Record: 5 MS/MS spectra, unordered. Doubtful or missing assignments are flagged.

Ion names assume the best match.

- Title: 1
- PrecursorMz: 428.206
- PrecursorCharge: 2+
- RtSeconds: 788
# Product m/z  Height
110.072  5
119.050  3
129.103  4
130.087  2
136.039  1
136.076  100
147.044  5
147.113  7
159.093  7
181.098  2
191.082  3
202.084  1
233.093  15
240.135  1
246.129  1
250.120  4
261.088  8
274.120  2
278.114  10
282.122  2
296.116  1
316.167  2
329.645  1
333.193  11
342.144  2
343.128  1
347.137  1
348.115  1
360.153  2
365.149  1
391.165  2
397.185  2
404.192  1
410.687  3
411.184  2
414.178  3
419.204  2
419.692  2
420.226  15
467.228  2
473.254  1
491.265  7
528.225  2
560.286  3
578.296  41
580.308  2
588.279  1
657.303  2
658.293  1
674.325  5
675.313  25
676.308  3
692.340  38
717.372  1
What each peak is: 129.10: y1-H2O; 130.09: y1-NH3; 136.08: Imm-Y; 147.11: y1; 159.09: Imm-W; 202.08: internal-NS; 250.12: a2; 261.09: b2-NH3; 274.12: internal-SW; 278.11: b2; 316.17: y2-NH3; 333.19: y2; 347.14: b3-H2O; 360.15: internal-NSAS; 365.15: b3; 419.20: prec-H2O 2+; 419.69: prec-NH3 2+; 420.23: y3; 473.25: y4-H2O; 491.27: y4; 560.29: y5-H2O; 578.30: y5; 674.33: y6-H2O; 675.31: y6-NH3; 692.34: y6
Ranked matches: {"YNSASWK": "confident"}
Modifications: none; Calculated mass: 854.3923 Da; Share of listed intensity explained: 81%; Source protein: Porin (DVU_0799, Q72DY0); Measured neutral mass: 854.397 Da

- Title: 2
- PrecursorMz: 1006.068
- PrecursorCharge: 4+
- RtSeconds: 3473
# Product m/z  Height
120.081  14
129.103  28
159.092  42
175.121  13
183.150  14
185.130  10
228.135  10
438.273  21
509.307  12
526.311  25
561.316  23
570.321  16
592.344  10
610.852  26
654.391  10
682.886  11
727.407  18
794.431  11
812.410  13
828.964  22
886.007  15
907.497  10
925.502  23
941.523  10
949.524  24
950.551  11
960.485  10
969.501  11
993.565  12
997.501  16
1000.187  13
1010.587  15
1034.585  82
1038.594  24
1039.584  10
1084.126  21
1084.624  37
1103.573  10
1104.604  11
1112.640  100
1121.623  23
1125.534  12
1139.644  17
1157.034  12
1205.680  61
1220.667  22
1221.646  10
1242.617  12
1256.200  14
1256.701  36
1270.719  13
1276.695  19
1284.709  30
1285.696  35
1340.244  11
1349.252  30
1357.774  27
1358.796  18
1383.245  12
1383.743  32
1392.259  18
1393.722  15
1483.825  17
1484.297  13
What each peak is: 120.08: Imm-F; 129.10: a2; 159.09: Imm-W; 175.12: y1; 185.13: internal-IA; 228.14: b3; 438.27: b5; 509.31: b6; 526.31: y4; 592.34: b7-H2O; 727.41: y12-NH3 2+; 812.41: b9; 828.96: y14 2+; 907.50: b10-H2O; 925.50: b10; 949.52: y16 2+; 993.57: y8-NH3; 1010.59: y8; 1034.59: y18 2+; 1038.59: b11; 1084.13: y19 2+; 1084.62: y19 2+ iso1; 1112.64: y20 2+; 1121.62: b12-H2O; 1139.64: b12; 1205.68: y21 2+; 1220.67: b13-H2O; 1256.20: y22 2+; 1256.70: y22 2+ iso1; 1270.72: y10; 1284.71: y23 2+; 1340.24: y25-NH3 2+; 1357.77: y11; 1383.25: y26-H2O 2+; 1383.74: y26-NH3 2+; 1392.26: y26 2+; 1483.83: y28-NH3 2+
Ranked matches: {"VGAPIATDSLLTVSGAGTWGVGLQLADISFIENLKHTLR": "fairly confident"}
Modifications: none; Calculated mass: 4020.1684 Da; Share of listed intensity explained: 69%; Source protein: Porin (DVU_0799, Q72DY0); Measured neutral mass: 4020.243 Da

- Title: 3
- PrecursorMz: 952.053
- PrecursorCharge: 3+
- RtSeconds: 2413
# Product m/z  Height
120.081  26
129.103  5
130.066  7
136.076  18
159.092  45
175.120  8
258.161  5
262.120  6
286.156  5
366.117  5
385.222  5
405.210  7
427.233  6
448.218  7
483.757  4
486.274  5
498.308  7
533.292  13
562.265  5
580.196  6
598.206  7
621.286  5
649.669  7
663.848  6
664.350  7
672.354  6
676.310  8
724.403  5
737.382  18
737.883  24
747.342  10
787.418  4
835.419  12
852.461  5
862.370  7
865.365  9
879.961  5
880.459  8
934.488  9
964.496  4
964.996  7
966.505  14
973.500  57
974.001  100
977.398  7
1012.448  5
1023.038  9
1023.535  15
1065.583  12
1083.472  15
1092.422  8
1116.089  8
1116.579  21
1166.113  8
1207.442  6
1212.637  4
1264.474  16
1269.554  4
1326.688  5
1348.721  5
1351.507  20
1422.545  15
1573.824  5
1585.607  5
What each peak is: 120.08: Imm-F; 136.08: Imm-Y; 159.09: Imm-W; 175.12: y1; 286.16: y2-H2O; 366.12: b3; 448.22: y4; 486.27: internal-PGLFA; 562.27: y5; 580.20: b5-H2O; 598.21: b5; 672.35: internal-PGLFAW; 676.31: y6; 747.34: y7; 862.37: y8; 865.37: b8; 977.40: y9; 1083.47: b10; 1092.42: y10; 1207.44: y11; 1264.47: y12; 1269.55: b11; 1351.51: y13; 1422.55: y14; 1585.61: y15
Ranked matches: {"MSM[+15.9949]MTPGLFAWYASGDDDDANNGSER": "tentative", "M[+15.9949]SMMTPGLFAWYASGDDDDANNGSER": "doubtful", "MSMM[+15.9949]TPGLFAWYASGDDDDANNGSER": "doubtful"}
Same sequence; the site is what is uncertain.
Source protein: Porin (DVU_0799, Q72DY0); Measured neutral mass: 2853.137 Da
Probably mixed in: RLDLPEGANVFNFVWVPGGSKGDGDKIVTLTDTER (4+, m/z 951.50): 385.22: b3; 405.21: y3; 498.31: b4; 621.29: y5; 724.40: b6; 835.42: y7; 852.46: b8; 934.49: y8; 966.51: b9; 1212.64: b11; 1326.69: b12

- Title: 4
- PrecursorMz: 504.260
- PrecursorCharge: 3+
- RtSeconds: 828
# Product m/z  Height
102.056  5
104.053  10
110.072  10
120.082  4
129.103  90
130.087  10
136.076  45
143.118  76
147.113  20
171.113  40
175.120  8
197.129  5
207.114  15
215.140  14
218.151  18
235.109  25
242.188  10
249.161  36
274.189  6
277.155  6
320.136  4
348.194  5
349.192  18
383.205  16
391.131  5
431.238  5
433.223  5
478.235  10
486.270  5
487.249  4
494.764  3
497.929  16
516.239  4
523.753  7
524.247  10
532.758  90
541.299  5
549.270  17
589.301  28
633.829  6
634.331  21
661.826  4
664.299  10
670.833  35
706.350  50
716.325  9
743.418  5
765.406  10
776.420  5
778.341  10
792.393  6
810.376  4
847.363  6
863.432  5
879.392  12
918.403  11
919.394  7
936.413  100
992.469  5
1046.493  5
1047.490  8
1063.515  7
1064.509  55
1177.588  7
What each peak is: 102.06: Imm-E; 104.05: Imm-M; 129.10: y1-H2O; 130.09: y1-NH3; 136.08: Imm-Y; 143.12: a2; 147.11: y1; 171.11: b2; 207.11: internal-AY-CO; 218.15: y2; 235.11: internal-AY; 242.19: internal-IK; 249.16: internal-YI-CO; 277.16: internal-YI; 348.19: internal-AYI; 349.19: y3; 478.24: y4; 523.75: y10-H2O 2+; 524.25: y10-NH3 2+; 532.76: y10 2+; 549.27: y5; 589.30: y11 2+; 661.83: y12-H2O 2+; 664.30: y6; 670.83: y12 2+; 706.35: y13 2+; 778.34: y7; 879.39: y8; 918.40: y9-H2O; 919.39: y9-NH3; 936.41: y9; 1046.49: y10-H2O; 1047.49: y10-NH3; 1064.51: y10; 1177.59: y11
Ranked matches: {"VAYIKGTNDAEMAK": "confident"}
Modifications: none; Calculated mass: 1509.7497 Da; Share of listed intensity explained: 81%; Source protein: Porin (DVU_0799, Q72DY0); Measured neutral mass: 1509.758 Da

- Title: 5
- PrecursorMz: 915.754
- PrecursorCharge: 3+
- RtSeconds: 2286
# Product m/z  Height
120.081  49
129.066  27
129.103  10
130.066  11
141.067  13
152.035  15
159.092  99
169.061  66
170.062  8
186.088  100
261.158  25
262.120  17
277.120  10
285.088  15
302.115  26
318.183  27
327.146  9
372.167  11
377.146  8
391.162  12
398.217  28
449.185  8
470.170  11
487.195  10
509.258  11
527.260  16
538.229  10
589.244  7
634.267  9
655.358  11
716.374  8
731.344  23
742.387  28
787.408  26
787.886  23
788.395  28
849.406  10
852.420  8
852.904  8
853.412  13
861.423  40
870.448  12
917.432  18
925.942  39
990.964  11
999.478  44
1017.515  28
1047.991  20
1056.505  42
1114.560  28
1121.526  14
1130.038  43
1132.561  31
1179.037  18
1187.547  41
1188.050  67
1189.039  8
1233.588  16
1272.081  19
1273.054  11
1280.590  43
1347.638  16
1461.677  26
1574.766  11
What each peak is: 120.08: Imm-F; 129.10: y1-H2O; 159.09: Imm-W; 169.06: b2-NH3; 186.09: b2; 261.16: y3; 262.12: internal-FN; 277.12: internal-FE; 302.12: internal-WD; 372.17: b3; 377.15: internal-DFN; 391.16: internal-NFE; 398.22: y4; 449.19: internal-WDF; 470.17: b4-NH3; 487.20: b4; 509.26: y9 2+; 527.26: y5; 538.23: internal-FNFE; 634.27: b5; 655.36: y6; 731.34: y13 2+; 742.39: y7; 787.89: y14 2+; 852.42: y15-H2O 2+; 852.90: y15-NH3 2+; 853.41: y8-NH3; 861.42: y15 2+; 870.45: y8; 917.43: y16-NH3 2+; 925.94: y16 2+; 990.96: y17-NH3 2+; 999.48: y17 2+; 1017.52: y9; 1047.99: y18-NH3 2+; 1056.51: y18 2+; 1121.53: y19-NH3 2+; 1130.04: y19 2+; 1179.04: y20-NH3 2+; 1187.55: y20 2+; 1188.05: y20 2+ iso1; 1233.59: y11; 1272.08: y21-NH3 2+; 1280.59: y21 2+; 1347.64: y12; 1461.68: y13; 1574.77: y14
Ranked matches: {"GQWDFNFEFLNNTDFQSKEHGGK": "confident"}
Modifications: none; Calculated mass: 2744.2255 Da; Share of listed intensity explained: 81%; Source protein: Porin (DVU_0799, Q72DY0); Measured neutral mass: 2744.240 Da
Probably mixed in: GLFYPPDPGSQAVSTLGGNVAENAGGLR (3+, m/z 915.47): 318.18: b3; 716.37: y7; 787.41: y8; 1114.56: y12

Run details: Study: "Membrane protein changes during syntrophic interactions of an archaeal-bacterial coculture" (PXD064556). The study's record names Nitratidesulfovibrio vulgaris str. Hildenborough and Methanococcus maripaludis S2. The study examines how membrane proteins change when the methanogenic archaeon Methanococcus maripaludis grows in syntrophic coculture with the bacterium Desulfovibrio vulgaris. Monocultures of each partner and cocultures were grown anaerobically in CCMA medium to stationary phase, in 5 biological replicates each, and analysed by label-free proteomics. Conditions of this sample: material: whole cells; medium: CCMA medium, anaerobic, 37 °C; time: stationary phase. Protease: trypsin. Instrument used: Orbitrap Exploris 480. Fragmentation used: HCD.